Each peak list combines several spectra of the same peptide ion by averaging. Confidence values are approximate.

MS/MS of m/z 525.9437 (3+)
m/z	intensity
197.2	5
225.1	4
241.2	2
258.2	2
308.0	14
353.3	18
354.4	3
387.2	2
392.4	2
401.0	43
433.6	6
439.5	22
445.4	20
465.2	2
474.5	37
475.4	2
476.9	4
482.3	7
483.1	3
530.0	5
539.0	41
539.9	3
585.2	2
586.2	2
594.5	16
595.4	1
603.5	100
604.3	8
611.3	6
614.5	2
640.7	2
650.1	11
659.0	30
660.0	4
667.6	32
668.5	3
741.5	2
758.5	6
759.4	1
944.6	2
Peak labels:
603.5,y9++
401.0,y6++
539.0,y8++
474.5,y7++
667.6,y10++
439.5,y10-H2O+++
445.4,y10+++
353.3,b3-H2O
594.5,y9-H2O++
308.0,y5++
611.3,b5-H2O
225.1,b2-H2O
354.4,b3-H2O 13C
ID: ELQEEFWPRLTK, 0.99
Molecular formula: C73H110N18O21
Protein: Protein wos2 (wos2, Q11118)
Residues: 91-102
Species: Schizosaccharomyces pombe

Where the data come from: Sample origin: Schizosaccharomyces pombe. Fragmentation = CID. Fragment tolerance: 0.5 m/z.